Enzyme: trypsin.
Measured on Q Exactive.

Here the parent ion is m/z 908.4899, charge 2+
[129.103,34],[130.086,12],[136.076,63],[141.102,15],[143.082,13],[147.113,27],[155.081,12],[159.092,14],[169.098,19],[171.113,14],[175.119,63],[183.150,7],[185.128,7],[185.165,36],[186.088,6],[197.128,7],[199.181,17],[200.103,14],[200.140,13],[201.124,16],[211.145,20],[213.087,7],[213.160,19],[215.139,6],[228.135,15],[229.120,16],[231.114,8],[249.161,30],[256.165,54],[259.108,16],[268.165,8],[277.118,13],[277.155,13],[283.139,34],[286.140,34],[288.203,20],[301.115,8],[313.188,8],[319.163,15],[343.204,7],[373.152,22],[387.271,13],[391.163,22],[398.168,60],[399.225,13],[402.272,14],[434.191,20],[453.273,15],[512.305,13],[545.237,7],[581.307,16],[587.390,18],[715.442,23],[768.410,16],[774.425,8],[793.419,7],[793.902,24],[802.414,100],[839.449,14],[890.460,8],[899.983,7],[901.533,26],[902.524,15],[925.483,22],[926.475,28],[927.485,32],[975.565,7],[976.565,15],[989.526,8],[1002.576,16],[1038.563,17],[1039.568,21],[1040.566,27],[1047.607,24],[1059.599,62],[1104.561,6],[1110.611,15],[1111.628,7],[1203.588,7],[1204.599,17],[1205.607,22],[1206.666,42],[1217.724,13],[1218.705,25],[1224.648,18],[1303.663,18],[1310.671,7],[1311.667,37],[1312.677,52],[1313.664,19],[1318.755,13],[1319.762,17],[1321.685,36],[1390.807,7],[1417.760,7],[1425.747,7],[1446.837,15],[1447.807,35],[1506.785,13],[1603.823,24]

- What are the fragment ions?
  y1 +R (175.119), y2 +L (288.203), y3 +V (387.271), y5 +SL (587.390), y6 +Q (715.442), y7 +W (901.533), y8 +T (1002.576), y9 +G (1059.599), y10 +F (1206.666), y11 +D (1321.685), y13 +GQ (1506.785), y14 +P (1603.823), y14++ (802.414), b2 +LV (213.160), y14-H2O++ (793.419), y14-NH3++ (793.902), a2 (185.165), parent-NH3++ (899.983), internal PGQ (283.139), internal GQD (301.115), internal QDF (391.163), internal PGQD (398.168), internal PGQDF (545.237), immonium W (159.092)

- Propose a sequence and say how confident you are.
  LVPGQDFGTWQSLVLR
Match probability: 99%
Alternatives: -

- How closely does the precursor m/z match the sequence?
  That is an error of -1.5 ppm, since the calculated m/z is 908.4912.

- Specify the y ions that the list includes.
  y1, y2, y3, y5, y6, y7, y8, y9, y10, y11, y13 and y14.

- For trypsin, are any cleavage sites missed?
  No missed cleavages.